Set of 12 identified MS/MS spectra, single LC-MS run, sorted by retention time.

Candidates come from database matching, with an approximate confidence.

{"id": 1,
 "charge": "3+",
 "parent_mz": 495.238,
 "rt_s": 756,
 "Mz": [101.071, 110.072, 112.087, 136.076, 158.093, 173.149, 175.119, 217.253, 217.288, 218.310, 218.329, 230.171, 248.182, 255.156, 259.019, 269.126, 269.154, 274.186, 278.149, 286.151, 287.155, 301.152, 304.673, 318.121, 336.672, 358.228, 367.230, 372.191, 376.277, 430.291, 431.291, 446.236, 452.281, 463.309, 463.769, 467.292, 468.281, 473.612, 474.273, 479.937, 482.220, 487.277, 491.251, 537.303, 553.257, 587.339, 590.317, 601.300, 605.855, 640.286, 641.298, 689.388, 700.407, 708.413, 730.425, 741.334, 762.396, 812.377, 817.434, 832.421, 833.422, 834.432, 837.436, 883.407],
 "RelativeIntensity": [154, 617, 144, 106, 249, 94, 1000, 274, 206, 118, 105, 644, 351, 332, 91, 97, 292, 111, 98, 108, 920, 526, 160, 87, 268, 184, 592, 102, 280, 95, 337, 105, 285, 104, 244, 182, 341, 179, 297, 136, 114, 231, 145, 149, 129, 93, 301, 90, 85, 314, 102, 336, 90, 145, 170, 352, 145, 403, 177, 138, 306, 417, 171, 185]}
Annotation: {"immonium H": 110.072, "immonium R-NH3": 112.087, "y1-NH3+": 158.093, "y1+": 175.119, "intact tag": 230.171, "b3++": 301.152, "y2-NH3+": 318.121, "b4++": 336.672, "b5++": 372.191, "y3+": 482.220, "b3-CH4SO+": 537.303, "y4+": 553.257, "b3+": 601.300, "y5+": 640.286, "y6+": 741.334, "y7+": 812.377, "y8+": 883.407}
Suggested sequence: [TMT6plex]-M[Oxidation]SHAATSAFC[Carbamidomethyl]R (0.99)

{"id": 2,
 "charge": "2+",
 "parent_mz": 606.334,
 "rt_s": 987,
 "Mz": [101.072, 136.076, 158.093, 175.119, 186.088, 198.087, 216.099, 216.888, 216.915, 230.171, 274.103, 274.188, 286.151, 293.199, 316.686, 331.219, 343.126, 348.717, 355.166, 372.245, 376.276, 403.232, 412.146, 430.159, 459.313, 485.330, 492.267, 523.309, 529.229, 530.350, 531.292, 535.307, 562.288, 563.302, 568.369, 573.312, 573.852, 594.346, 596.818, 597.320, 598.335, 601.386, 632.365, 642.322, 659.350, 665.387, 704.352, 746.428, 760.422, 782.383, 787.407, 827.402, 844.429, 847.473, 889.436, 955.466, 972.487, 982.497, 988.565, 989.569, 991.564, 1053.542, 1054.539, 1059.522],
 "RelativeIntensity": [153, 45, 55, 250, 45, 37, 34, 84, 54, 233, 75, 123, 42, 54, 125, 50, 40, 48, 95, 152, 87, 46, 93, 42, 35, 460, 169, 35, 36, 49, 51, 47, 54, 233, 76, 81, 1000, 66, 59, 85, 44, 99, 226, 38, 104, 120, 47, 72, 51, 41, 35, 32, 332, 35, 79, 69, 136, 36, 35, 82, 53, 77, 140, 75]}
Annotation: {"immonium Y": 136.076, "y1-NH3+": 158.093, "y1+": 175.119, "intact tag": 230.171, "y3-NH3+": 286.151, "b1+": 331.219, "p-H2O++": 597.320, "b6+": 746.428, "y8+": 782.383}
Suggested sequence: [TMT6plex]-TVSSAAYGAR (0.90)
Probable co-eluting peptide: [TMT6plex]-AALM[Oxidation]QSQGQQQEVR, charge 3, m/z 606.98; its peaks: y2+ 274.188, b2+ 372.245, y3+ 403.232, b3+ 485.330, y4+ 531.292, b4+ 632.365, y5+ 659.350, b5+ 760.422, y6+ 787.407, y7+ 844.429, y8+ 972.487, y9+ 1059.522

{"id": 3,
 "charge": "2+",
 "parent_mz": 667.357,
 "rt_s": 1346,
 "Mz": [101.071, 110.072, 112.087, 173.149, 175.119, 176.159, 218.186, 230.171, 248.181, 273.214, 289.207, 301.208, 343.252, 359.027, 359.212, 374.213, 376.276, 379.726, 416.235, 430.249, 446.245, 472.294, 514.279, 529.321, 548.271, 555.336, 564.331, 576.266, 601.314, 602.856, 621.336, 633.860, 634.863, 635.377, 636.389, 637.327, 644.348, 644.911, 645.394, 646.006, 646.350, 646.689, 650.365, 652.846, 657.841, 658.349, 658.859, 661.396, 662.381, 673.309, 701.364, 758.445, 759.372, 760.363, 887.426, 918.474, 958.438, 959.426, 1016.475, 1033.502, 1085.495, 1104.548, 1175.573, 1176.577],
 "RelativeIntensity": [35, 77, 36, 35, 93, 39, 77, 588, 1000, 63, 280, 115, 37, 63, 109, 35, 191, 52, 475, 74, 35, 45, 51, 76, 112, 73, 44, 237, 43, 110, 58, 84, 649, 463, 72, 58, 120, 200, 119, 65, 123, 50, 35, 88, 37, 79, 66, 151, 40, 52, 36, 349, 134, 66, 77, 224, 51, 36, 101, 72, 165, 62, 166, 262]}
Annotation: {"intact tag": 230.171, "a1+": 273.214, "b1+": 301.208, "y1+": 376.276, "y5++": 379.726, "b2+": 416.235, "a3+": 548.271, "b3+": 576.266, "p-H2O++": 658.349, "y4+": 661.396, "y5+": 758.445, "y6+": 918.474, "b7+": 958.438, "y7-NH3+": 1016.475, "y7+": 1033.502}
Suggested sequence: [TMT6plex]-ADC[Carbamidomethyl]PPGMK[TMT6plex] (0.99)

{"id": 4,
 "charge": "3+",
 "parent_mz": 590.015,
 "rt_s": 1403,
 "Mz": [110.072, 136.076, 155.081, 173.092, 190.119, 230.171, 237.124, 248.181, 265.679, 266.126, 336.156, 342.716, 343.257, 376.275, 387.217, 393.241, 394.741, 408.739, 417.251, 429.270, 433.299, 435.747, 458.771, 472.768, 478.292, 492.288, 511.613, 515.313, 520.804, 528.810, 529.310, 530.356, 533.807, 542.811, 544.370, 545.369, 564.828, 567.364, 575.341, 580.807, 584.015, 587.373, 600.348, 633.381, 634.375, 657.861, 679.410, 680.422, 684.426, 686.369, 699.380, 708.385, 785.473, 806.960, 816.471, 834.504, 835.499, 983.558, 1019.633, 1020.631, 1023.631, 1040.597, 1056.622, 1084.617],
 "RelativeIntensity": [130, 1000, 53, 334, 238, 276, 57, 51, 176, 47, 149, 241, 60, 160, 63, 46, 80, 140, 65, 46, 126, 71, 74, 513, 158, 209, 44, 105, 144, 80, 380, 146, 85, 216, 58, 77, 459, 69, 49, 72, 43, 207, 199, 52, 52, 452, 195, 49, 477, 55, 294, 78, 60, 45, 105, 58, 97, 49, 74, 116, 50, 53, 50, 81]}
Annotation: {"intact tag": 230.171, "y3++": 265.679, "y5++": 342.716, "y1+": 376.275, "b4++": 387.217, "y6++": 393.241, "y2+": 433.299, "b5++": 435.747, "b6++": 492.288, "y3+": 530.356, "b7-H2O++": 533.807, "b7++": 542.811, "p-H2O+++": 584.015, "y4+": 587.373, "y5+": 684.426, "y6+": 785.473, "a7+": 1056.622, "b7+": 1084.617}
Suggested sequence: [TMT6plex]-RQVC[Carbamidomethyl]PLTPGPGK[TMT6plex] (0.99)

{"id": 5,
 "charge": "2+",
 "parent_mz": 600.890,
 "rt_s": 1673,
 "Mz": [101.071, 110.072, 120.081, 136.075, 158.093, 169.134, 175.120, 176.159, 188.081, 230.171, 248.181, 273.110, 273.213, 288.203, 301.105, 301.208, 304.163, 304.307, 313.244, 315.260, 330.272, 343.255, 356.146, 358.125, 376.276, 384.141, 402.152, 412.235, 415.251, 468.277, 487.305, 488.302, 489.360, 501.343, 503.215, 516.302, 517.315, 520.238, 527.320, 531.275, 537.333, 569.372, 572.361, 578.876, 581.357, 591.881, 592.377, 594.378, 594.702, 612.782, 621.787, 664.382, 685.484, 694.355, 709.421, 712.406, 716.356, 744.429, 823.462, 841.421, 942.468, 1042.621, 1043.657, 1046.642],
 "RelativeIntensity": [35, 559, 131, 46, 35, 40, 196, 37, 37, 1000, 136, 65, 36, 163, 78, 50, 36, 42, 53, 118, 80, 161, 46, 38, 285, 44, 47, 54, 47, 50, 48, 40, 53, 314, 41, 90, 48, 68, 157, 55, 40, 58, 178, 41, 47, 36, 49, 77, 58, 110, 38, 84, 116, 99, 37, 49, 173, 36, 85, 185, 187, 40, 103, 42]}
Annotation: {"intact tag": 230.171, "a1+": 273.213, "b1+": 301.208, "y1+": 376.276, "b2+": 415.251, "a3+": 488.302, "y2+": 489.360, "b3+": 516.302, "p-H2O++": 591.881, "p-NH3++": 592.377, "y4+": 685.484}
Suggested sequence: [TMT6plex]-ANTPVLK[TMT6plex] (0.90)
Probable co-eluting peptide: [TMT6plex]-HTLAGNFNPVSEER, charge 3, m/z 600.65; its peaks: y1+ 175.120, y2+ 304.163, b2+ 468.277, y4+ 520.238, b3+ 581.357, b5+ 709.421, y6+ 716.356, b6+ 823.462

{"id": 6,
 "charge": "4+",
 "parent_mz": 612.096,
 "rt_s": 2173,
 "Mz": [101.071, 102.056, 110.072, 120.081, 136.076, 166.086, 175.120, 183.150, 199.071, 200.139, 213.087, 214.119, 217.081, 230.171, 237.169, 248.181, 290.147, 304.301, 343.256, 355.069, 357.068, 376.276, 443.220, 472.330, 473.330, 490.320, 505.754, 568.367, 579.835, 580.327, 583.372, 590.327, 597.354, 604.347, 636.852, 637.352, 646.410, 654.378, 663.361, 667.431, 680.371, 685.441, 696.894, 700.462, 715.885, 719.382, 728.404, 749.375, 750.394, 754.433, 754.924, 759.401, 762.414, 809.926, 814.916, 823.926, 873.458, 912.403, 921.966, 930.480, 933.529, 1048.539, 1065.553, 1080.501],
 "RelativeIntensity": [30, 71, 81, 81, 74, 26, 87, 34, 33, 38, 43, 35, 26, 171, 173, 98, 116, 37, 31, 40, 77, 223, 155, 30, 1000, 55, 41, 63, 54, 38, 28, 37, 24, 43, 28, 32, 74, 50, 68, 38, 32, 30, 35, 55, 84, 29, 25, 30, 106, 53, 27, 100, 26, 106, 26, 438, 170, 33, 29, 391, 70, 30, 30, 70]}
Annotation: {"immonium E": 102.056, "int(SE-H2O)": 199.071, "int(VN)": 214.119, "int(SE)": 217.081, "intact tag": 230.171, "y2++": 237.169, "y1+": 376.276, "y2+": 473.330, "b10++": 636.852, "b10++ isotope": 637.352, "b11++": 680.371, "y4+": 700.462, "b12++": 715.885, "b13-H2O++": 750.394, "b13++": 759.401, "b14-H2O++": 814.916, "b14++": 823.926, "b15++": 873.458, "b16-NH3++": 921.966, "b16++": 930.480}
Suggested sequence: [TMT6plex]-SSVGINRPTMSASEVNIPK[TMT6plex] (0.99)

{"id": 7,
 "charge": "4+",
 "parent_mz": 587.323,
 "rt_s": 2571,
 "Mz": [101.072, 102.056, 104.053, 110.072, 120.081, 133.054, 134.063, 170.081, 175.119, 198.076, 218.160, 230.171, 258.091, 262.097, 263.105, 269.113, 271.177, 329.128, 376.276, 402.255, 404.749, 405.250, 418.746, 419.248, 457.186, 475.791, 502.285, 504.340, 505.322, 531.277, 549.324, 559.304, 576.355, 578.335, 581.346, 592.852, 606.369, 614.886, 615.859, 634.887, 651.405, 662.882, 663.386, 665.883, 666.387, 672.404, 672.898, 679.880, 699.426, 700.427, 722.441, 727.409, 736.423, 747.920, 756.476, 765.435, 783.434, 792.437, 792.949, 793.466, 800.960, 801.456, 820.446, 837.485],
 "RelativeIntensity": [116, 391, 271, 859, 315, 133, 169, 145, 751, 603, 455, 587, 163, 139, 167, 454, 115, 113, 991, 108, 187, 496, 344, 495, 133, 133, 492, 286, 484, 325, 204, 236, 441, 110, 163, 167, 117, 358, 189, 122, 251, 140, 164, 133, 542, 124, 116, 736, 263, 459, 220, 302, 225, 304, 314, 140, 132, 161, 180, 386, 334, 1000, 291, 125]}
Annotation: {"immonium E": 102.056, "immonium M": 104.053, "immonium F": 120.081, "intact tag": 230.171, "y1+": 376.276, "b3++": 402.255, "b4++": 475.791, "y2+": 505.322, "b5++": 549.324, "y3+": 576.355, "b8++": 662.882, "b8++ isotope": 663.386, "b9++": 727.409, "b11++": 820.446}
Suggested sequence: [TMT6plex]-K[TMT6plex]TDFFIGGEEGMAEK[TMT6plex] (0.99)

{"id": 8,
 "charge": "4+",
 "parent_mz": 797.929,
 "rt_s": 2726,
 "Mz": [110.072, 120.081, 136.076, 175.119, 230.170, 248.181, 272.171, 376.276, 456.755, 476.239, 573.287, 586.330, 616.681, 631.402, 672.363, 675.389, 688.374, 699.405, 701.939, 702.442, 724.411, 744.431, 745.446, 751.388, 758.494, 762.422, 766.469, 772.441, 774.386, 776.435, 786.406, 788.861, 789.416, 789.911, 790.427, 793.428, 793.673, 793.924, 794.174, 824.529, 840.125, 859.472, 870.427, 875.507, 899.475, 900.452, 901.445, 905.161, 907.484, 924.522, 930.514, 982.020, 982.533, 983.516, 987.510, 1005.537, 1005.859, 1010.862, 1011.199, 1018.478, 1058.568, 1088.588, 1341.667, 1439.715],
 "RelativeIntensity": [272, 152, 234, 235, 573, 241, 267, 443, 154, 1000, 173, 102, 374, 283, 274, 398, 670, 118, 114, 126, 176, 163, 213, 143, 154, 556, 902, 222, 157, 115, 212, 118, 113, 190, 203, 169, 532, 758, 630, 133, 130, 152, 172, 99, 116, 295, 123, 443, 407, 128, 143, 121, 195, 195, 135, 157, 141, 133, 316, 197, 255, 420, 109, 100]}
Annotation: {"immonium F": 120.081, "immonium Y": 136.076, "y1+": 175.119, "intact tag": 230.170, "b2+": 476.239, "b3+": 573.287, "y10+++": 616.681, "b4+": 672.363, "y8++": 688.374, "b13+++": 724.411, "b5+": 786.406, "p-H2O++++": 793.428, "p-NH3++++": 793.673, "p-NH3++++ isotope": 793.924, "p-NH3++++ 2nd isotope": 794.174, "b6+": 900.452, "y18+++": 905.161, "b12++": 907.484, "y10++": 924.522, "y11++": 982.020, "b19+++": 1005.537, "y7+": 1018.478, "y13++": 1088.588, "b10+": 1341.667}
Suggested sequence: [TMT6plex]-MDPVNNINVDK[TMT6plex]DK[TMT6plex]PYLYC[Carbamidomethyl]FR (0.99)

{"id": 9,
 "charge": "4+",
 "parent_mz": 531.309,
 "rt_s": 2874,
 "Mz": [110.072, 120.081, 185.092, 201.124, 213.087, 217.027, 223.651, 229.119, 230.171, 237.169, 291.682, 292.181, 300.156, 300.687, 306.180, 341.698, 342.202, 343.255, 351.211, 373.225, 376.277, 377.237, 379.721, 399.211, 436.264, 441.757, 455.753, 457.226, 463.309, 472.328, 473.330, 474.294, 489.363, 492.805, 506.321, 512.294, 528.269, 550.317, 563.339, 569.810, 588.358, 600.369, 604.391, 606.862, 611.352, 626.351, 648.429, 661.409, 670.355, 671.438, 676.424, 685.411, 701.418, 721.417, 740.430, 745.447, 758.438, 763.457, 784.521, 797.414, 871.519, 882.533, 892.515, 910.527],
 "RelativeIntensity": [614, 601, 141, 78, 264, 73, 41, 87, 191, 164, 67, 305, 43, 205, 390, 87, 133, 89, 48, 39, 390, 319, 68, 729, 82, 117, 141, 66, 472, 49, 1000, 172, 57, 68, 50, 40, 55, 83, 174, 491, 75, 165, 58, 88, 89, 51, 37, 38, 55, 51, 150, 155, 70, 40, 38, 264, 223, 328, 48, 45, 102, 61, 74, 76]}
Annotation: {"immonium H": 110.072, "immonium F": 120.081, "int(DI-CO)": 201.124, "int(DI)": 229.119, "intact tag": 230.171, "y3-H2O++": 291.682, "int(ADI)": 300.156, "y3++": 300.687, "b3++": 306.180, "b4++": 341.698, "y4-H2O++": 342.202, "y4++": 351.211, "y1+": 376.277, "b1+": 377.237, "y5++": 379.721, "b5++": 399.211, "y6++": 436.264, "b6++": 455.753, "y2+": 463.309, "b2+": 474.294, "y7++": 492.805, "b7++": 512.294, "y8++": 550.317, "b8++": 569.810, "y3+": 600.369, "y9++": 606.862, "b3+": 611.352, "b9++": 626.351, "y4+": 701.418, "y5-H2O+": 740.430, "y5+": 758.438, "b5+": 797.414, "y6+": 871.519}
Suggested sequence: [TMT6plex]-FPHADILDILGTHSK[TMT6plex] (0.99)

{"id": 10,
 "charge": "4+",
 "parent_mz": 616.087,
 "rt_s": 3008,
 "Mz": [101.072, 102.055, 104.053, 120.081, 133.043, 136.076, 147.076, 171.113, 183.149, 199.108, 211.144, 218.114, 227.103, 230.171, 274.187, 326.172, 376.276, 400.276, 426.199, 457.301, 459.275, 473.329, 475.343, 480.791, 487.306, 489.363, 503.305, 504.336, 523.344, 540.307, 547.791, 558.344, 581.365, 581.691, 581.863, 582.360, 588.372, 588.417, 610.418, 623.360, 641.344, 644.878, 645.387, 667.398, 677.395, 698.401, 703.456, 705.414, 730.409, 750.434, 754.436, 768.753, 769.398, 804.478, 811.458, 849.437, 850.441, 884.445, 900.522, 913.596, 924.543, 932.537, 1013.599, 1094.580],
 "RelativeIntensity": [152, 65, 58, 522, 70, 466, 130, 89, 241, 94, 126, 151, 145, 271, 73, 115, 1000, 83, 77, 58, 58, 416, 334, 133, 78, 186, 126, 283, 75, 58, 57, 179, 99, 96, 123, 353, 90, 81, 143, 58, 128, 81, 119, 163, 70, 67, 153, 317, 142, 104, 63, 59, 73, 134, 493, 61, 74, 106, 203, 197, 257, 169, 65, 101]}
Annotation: {"immonium Q": 101.072, "immonium F": 120.081, "immonium C(cam)": 133.043, "immonium Y": 136.076, "intact tag": 230.171, "y1+": 376.276, "y2-NH3+": 487.306, "y2+": 504.336, "b2+": 540.307, "y7++": 547.791, "b3+": 641.344, "y3+": 667.398, "b4+": 754.436, "y12++": 769.398, "b5+": 811.458, "y5+": 884.445, "b6+": 924.543, "y7+": 1094.580}
Suggested sequence: [TMT6plex]-YFTLGLPTGSTPLGC[Carbamidomethyl]YQK[TMT6plex] (0.99)

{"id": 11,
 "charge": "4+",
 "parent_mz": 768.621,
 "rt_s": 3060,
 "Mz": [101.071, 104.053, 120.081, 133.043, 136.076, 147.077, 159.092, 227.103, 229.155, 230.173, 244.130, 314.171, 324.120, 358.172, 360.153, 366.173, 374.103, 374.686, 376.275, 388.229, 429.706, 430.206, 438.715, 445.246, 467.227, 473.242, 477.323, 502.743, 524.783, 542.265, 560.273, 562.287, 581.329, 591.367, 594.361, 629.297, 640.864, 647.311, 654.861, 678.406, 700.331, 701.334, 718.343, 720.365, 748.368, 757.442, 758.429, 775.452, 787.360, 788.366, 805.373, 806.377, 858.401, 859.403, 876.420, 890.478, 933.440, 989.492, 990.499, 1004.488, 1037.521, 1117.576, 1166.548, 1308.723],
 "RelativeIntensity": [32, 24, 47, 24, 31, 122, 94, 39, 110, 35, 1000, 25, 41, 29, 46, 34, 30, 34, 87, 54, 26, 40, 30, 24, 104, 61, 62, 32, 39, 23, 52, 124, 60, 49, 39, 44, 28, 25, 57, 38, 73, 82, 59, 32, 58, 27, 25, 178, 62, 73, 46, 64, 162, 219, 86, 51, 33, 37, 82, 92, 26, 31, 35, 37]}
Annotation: {"immonium Q": 101.071, "immonium M": 104.053, "immonium C(cam)": 133.043, "immonium W": 159.092, "int(LEA)": 314.171, "y1+": 376.275, "y5++": 388.229, "y2+": 477.323, "b3+": 562.287, "y3+": 591.367, "y4+": 678.406, "b4+": 748.368, "y5-H2O+": 757.442, "y5-NH3+": 758.429, "y5+": 775.452, "b5-H2O+": 858.401, "b5-NH3+": 859.403, "b5+": 876.420, "y6+": 890.478, "b6+": 933.440, "b7+": 1004.488, "y7+": 1037.521, "b8+": 1117.576, "y8+": 1166.548}
Suggested sequence: [TMT6plex]-MSNWQGAIDSC[Carbamidomethyl]LEALEM[Oxidation]DPSNTK[TMT6plex] (0.99)

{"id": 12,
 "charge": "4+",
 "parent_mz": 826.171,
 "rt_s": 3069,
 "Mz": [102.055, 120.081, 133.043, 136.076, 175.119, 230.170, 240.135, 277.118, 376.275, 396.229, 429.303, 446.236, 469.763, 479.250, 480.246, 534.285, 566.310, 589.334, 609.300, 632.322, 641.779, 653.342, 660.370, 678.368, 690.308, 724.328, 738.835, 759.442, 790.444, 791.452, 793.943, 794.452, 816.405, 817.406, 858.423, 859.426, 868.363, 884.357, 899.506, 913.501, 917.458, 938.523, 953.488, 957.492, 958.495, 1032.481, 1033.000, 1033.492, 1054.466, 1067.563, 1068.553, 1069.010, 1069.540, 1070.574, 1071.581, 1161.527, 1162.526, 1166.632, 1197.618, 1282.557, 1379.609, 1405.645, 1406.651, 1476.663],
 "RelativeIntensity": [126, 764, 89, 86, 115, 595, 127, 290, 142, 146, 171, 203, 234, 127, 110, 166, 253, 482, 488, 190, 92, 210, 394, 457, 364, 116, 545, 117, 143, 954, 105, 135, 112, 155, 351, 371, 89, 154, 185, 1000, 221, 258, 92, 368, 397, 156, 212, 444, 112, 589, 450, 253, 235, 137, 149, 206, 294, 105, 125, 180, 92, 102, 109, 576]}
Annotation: {"immonium E": 102.055, "immonium F": 120.081, "immonium C(cam)": 133.043, "immonium Y": 136.076, "y1+": 175.119, "intact tag": 230.170, "int(FE)": 277.118, "int(AK[TMT6plex])": 429.303, "y4+": 446.236, "int(C[Carbamidomethyl]AK[TMT6plex])": 589.334, "y5+": 609.300, "y11++": 641.779, "int(AC[Carbamidomethyl]AK[TMT6plex])": 660.370, "b4+": 678.368, "y12++": 690.308, "y6+": 724.328, "y13++": 738.835, "b5+": 791.452, "y7+": 884.357, "b12++": 913.501, "y14++": 917.458, "b6+": 938.523, "y16++": 1033.000, "y9+": 1054.466, "b7+": 1067.563, "b8+": 1166.632, "y11+": 1282.557, "y12+": 1379.609, "y13+": 1476.663}
Suggested sequence: [TMT6plex]-AFTELFEVAC[Carbamidomethyl]AK[TMT6plex]PPPMGLC[Carbamidomethyl]DYPSSR (0.99)
Probable co-eluting peptide: [TMT6plex]-LC[Carbamidomethyl]EPEVLGSVEDTYSPFFR, charge 3, m/z 825.41; its peaks: y4+ 566.310, y5+ 653.342, y6+ 816.405, b5+ 858.423, b6+ 957.492, y8+ 1032.481, b7+ 1070.574, y9+ 1161.527

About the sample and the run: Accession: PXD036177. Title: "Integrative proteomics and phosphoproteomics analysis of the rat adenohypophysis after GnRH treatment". In terms of species, the sample is from Rattus norvegicus. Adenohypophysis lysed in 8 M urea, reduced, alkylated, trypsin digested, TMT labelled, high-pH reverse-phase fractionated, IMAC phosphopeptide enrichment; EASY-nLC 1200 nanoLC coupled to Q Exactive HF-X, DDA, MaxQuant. Experimental condition: material: adenohypophysis; multiplexed conditions: negative control and GnRH (gonadorelin) treated. Enzyme used for proteolysis: trypsin. The fragmentation method was HCD.